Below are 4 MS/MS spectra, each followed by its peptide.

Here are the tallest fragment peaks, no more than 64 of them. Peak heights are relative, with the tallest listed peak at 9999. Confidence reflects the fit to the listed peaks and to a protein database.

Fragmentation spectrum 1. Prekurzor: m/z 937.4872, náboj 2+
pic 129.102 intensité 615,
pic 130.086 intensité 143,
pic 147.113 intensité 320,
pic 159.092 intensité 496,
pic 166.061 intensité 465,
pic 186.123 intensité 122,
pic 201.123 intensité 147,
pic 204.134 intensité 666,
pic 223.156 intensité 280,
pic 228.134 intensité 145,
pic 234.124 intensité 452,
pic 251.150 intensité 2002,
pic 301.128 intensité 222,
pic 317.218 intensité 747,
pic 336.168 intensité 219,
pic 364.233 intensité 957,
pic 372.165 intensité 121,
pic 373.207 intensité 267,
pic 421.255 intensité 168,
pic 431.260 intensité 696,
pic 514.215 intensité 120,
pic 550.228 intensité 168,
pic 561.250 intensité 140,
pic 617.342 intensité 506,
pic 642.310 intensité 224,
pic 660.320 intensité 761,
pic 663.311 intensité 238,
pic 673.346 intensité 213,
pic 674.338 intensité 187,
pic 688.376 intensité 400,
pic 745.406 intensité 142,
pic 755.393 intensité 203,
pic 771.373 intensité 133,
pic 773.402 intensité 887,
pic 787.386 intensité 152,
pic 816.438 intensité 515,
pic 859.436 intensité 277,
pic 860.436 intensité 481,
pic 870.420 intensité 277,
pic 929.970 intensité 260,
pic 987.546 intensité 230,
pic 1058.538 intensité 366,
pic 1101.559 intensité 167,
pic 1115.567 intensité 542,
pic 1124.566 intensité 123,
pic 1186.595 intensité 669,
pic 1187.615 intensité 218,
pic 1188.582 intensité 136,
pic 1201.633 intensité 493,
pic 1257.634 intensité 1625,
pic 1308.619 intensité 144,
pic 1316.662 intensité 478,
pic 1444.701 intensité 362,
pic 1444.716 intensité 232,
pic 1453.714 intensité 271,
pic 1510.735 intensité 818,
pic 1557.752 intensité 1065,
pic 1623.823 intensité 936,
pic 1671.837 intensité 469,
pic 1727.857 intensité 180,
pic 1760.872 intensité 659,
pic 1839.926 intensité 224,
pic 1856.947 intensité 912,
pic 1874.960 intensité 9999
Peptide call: IHIGHDNTGLGAAWNLGK
How sure: 0.99
Ion assignments:
pic 129.102 intensité 615 (y1-H2O),
pic 130.086 intensité 143 (y1-NH3),
pic 147.113 intensité 320 (y1),
pic 159.092 intensité 496 (imm. W),
pic 166.061 intensité 465 (?),
pic 186.123 intensité 122 (y2-H2O),
pic 201.123 intensité 147 (?),
pic 204.134 intensité 666 (y2),
pic 223.156 intensité 280 (a2),
pic 228.134 intensité 145 (int. NL),
pic 234.124 intensité 452 (?),
pic 251.150 intensité 2002 (b2),
pic 301.128 intensité 222 (int. WN),
pic 317.218 intensité 747 (y3),
pic 336.168 intensité 219 (?),
pic 364.233 intensité 957 (b3),
pic 372.165 intensité 121 (int. AWN),
pic 373.207 intensité 267 (?),
pic 421.255 intensité 168 (b4),
pic 431.260 intensité 696 (y4),
pic 514.215 intensité 120 (?),
pic 550.228 intensité 168 (?),
pic 561.250 intensité 140 (?),
pic 617.342 intensité 506 (y5),
pic 642.310 intensité 224 (?),
pic 660.320 intensité 761 (?),
pic 663.311 intensité 238 (?),
pic 673.346 intensité 213 (b6),
pic 674.338 intensité 187 (?),
pic 688.376 intensité 400 (y6),
pic 745.406 intensité 142 (?),
pic 755.393 intensité 203 (?),
pic 771.373 intensité 133 (?),
pic 773.402 intensité 887 (?),
pic 787.386 intensité 152 (b7),
pic 816.438 intensité 515 (y8),
pic 859.436 intensité 277 (?),
pic 860.436 intensité 481 (?),
pic 870.420 intensité 277 (b8-H2O),
pic 929.970 intensité 260 (?),
pic 987.546 intensité 230 (?),
pic 1058.538 intensité 366 (b10),
pic 1101.559 intensité 167 (?),
pic 1115.567 intensité 542 (b11),
pic 1124.566 intensité 123 (?),
pic 1186.595 intensité 669 (b12),
pic 1187.615 intensité 218 (?),
pic 1188.582 intensité 136 (?),
pic 1201.633 intensité 493 (y12),
pic 1257.634 intensité 1625 (b13),
pic 1308.619 intensité 144 (?),
pic 1316.662 intensité 478 (y13),
pic 1444.701 intensité 362 (?),
pic 1444.716 intensité 232 (?),
pic 1453.714 intensité 271 (y14),
pic 1510.735 intensité 818 (y15),
pic 1557.752 intensité 1065 (b15),
pic 1623.823 intensité 936 (y16),
pic 1671.837 intensité 469 (?),
pic 1727.857 intensité 180 (b17),
pic 1760.872 intensité 659 (y17),
pic 1839.926 intensité 224 (?),
pic 1856.947 intensité 912 (?),
pic 1874.960 intensité 9999 (?)

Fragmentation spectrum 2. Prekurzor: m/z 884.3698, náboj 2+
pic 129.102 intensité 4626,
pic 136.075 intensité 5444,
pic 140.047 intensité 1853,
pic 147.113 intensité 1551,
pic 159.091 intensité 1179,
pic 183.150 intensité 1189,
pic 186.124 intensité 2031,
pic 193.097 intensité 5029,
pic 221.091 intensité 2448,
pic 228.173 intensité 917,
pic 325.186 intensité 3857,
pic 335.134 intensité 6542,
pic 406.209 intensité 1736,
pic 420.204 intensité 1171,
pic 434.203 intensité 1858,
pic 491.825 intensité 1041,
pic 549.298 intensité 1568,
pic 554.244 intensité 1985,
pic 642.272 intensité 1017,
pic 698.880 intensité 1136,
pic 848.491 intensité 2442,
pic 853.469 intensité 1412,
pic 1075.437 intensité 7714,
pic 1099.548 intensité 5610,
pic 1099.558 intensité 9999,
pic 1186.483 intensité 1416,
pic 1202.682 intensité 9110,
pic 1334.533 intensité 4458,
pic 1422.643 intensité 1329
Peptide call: GYNVMQGYWDDYEK
How sure: 0.90
Ion assignments:
pic 129.102 intensité 4626 (y1-H2O),
pic 136.075 intensité 5444 (imm. Y),
pic 140.047 intensité 1853 (?),
pic 147.113 intensité 1551 (y1),
pic 159.091 intensité 1179 (imm. W),
pic 183.150 intensité 1189 (?),
pic 186.124 intensité 2031 (?),
pic 193.097 intensité 5029 (a2),
pic 221.091 intensité 2448 (b2),
pic 228.173 intensité 917 (?),
pic 325.186 intensité 3857 (?),
pic 335.134 intensité 6542 (b3),
pic 406.209 intensité 1736 (a4),
pic 420.204 intensité 1171 (?),
pic 434.203 intensité 1858 (b4),
pic 491.825 intensité 1041 (?),
pic 549.298 intensité 1568 (?),
pic 554.244 intensité 1985 (y4),
pic 642.272 intensité 1017 (?),
pic 698.880 intensité 1136 (?),
pic 848.491 intensité 2442 (?),
pic 853.469 intensité 1412 (?),
pic 1075.437 intensité 7714 (y8),
pic 1099.548 intensité 5610 (?),
pic 1099.558 intensité 9999 (?),
pic 1186.483 intensité 1416 (?),
pic 1202.682 intensité 9110 (?),
pic 1334.533 intensité 4458 (y10),
pic 1422.643 intensité 1329 (?)

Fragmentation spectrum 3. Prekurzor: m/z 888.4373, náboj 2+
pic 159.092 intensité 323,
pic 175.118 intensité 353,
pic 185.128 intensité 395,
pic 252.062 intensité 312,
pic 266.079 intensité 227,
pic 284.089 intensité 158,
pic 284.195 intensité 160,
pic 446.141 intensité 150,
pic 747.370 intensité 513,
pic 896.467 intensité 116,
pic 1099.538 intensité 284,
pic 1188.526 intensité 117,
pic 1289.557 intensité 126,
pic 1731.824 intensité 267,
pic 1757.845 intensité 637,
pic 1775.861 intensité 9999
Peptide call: IAVWTGNATDEEGTRR
How sure: 0.90
Ion assignments:
pic 159.092 intensité 323 (imm. W),
pic 175.118 intensité 353 (y1),
pic 185.128 intensité 395 (b2),
pic 252.062 intensité 312 (?),
pic 266.079 intensité 227 (?),
pic 284.089 intensité 158 (?),
pic 284.195 intensité 160 (b3),
pic 446.141 intensité 150 (?),
pic 747.370 intensité 513 (y6),
pic 896.467 intensité 116 (b9-H2O),
pic 1099.538 intensité 284 (?),
pic 1188.526 intensité 117 (y11-NH3),
pic 1289.557 intensité 126 (y12-NH3),
pic 1731.824 intensité 267 (?),
pic 1757.845 intensité 637 (?),
pic 1775.861 intensité 9999 (prec)

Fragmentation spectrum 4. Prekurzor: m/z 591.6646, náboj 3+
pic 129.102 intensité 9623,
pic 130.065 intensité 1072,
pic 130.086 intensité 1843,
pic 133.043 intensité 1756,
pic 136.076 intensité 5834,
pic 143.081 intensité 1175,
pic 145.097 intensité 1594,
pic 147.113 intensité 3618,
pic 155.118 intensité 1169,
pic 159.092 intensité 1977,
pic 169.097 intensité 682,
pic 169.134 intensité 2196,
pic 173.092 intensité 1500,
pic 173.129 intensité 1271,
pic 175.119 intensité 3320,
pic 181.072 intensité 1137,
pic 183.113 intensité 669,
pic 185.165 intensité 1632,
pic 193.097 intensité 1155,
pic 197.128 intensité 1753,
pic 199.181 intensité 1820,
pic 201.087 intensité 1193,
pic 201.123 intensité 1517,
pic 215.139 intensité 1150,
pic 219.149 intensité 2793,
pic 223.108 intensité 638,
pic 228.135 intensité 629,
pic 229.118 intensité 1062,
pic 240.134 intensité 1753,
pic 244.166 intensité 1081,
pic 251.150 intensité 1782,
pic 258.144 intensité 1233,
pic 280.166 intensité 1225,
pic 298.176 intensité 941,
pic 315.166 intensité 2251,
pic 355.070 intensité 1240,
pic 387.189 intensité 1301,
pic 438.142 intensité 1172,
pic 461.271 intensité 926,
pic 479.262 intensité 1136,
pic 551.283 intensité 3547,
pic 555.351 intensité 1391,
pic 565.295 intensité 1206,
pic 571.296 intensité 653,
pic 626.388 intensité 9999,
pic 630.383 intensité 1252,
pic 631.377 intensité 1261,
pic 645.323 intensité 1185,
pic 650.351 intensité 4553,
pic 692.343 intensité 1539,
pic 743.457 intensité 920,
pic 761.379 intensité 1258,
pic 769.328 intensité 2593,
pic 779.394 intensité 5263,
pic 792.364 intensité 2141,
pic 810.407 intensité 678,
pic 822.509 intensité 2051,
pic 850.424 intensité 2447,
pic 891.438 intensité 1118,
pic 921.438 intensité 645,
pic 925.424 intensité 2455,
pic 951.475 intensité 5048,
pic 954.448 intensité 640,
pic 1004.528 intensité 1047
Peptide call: KIAELAPVTAEVFQEK
How sure: 0.99
Ion assignments:
pic 129.102 intensité 9623 (y1-H2O),
pic 130.065 intensité 1072 (?),
pic 130.086 intensité 1843 (y1-NH3),
pic 133.043 intensité 1756 (?),
pic 136.076 intensité 5834 (?),
pic 143.081 intensité 1175 (?),
pic 145.097 intensité 1594 (?),
pic 147.113 intensité 3618 (y1),
pic 155.118 intensité 1169 (?),
pic 159.092 intensité 1977 (?),
pic 169.097 intensité 682 (?),
pic 169.134 intensité 2196 (?),
pic 173.092 intensité 1500 (?),
pic 173.129 intensité 1271 (?),
pic 175.119 intensité 3320 (?),
pic 181.072 intensité 1137 (?),
pic 183.113 intensité 669 (?),
pic 185.165 intensité 1632 (?),
pic 193.097 intensité 1155 (?),
pic 197.128 intensité 1753 (?),
pic 199.181 intensité 1820 (?),
pic 201.087 intensité 1193 (?),
pic 201.123 intensité 1517 (?),
pic 215.139 intensité 1150 (?),
pic 219.149 intensité 2793 (?),
pic 223.108 intensité 638 (?),
pic 228.135 intensité 629 (?),
pic 229.118 intensité 1062 (?),
pic 240.134 intensité 1753 (?),
pic 244.166 intensité 1081 (?),
pic 251.150 intensité 1782 (?),
pic 258.144 intensité 1233 (y2-H2O),
pic 280.166 intensité 1225 (int. PVT-H2O),
pic 298.176 intensité 941 (int. PVT),
pic 315.166 intensité 2251 (?),
pic 355.070 intensité 1240 (?),
pic 387.189 intensité 1301 (y3-NH3),
pic 438.142 intensité 1172 (?),
pic 461.271 intensité 926 (?),
pic 479.262 intensité 1136 (?),
pic 551.283 intensité 3547 (y4),
pic 555.351 intensité 1391 (b5),
pic 565.295 intensité 1206 (y10-H2O²⁺),
pic 571.296 intensité 653 (?),
pic 626.388 intensité 9999 (b6),
pic 630.383 intensité 1252 (?),
pic 631.377 intensité 1261 (?),
pic 645.323 intensité 1185 (?),
pic 650.351 intensité 4553 (y5),
pic 692.343 intensité 1539 (?),
pic 743.457 intensité 920 (?),
pic 761.379 intensité 1258 (y6-H2O),
pic 769.328 intensité 2593 (?),
pic 779.394 intensité 5263 (y6),
pic 792.364 intensité 2141 (?),
pic 810.407 intensité 678 (?),
pic 822.509 intensité 2051 (b8),
pic 850.424 intensité 2447 (y7),
pic 891.438 intensité 1118 (?),
pic 921.438 intensité 645 (?),
pic 925.424 intensité 2455 (?),
pic 951.475 intensité 5048 (y8),
pic 954.448 intensité 640 (?),
pic 1004.528 intensité 1047 (?)

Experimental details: Source organism: Nematostella vectensis. Digestion: trypsin. Instrument used: Q Exactive. Where isotope peaks gave a fragment's charge, it was converted to its singly charged m/z.